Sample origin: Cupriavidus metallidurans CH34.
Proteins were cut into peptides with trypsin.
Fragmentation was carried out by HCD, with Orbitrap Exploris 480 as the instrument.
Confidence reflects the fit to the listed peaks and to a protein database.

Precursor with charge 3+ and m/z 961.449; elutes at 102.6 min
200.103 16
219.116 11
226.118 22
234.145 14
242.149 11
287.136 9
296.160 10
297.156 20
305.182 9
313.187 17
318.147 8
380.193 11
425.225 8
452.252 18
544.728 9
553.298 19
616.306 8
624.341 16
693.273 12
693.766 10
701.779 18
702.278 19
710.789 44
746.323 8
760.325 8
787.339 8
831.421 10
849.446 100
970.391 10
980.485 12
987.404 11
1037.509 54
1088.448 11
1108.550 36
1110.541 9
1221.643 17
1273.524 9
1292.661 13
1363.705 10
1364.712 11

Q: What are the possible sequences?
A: {"QAIDDDSNQTGQM(ox)VAALAGMPQATFASK": "99%"}

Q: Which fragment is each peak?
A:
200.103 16 b2
219.116 11 unassigned
226.118 22 internal PQ
234.145 14 y2
242.149 11 internal VAA
287.136 9 internal QTG
296.160 10 b3-17
297.156 20 internal PQA
305.182 9 y3
313.187 17 b3
318.147 8 internal M(ox)VA
380.193 11 unassigned
425.225 8 y8^2
452.252 18 y4
544.728 9 unassigned
553.298 19 y5
616.306 8 internal PQATFA
624.341 16 y6
693.273 12 unassigned
693.766 10 unassigned
701.779 18 unassigned
702.278 19 unassigned
710.789 44 unassigned
746.323 8 unassigned
760.325 8 unassigned
787.339 8 unassigned
831.421 10 unassigned
849.446 100 y8
970.391 10 unassigned
980.485 12 y9
987.404 11 b9
1037.509 54 y10
1088.448 11 b10
1108.550 36 y11
1110.541 9 unassigned
1221.643 17 y12
1273.524 9 b12
1292.661 13 y13
1363.705 10 y14
1364.712 11 y14+i

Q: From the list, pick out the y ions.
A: y2, y3, y4, y5, y6, y8, y9, y10, y11, y12, y13 and y14.

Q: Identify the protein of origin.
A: Electron transfer flavoprotein subunit beta (etfB, Q1LQF3), residues 136 to 163.

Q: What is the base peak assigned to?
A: The peak at m/z 849.446 belongs to y8, i.e. the last 8 residues (PQATFASK), charge 1+.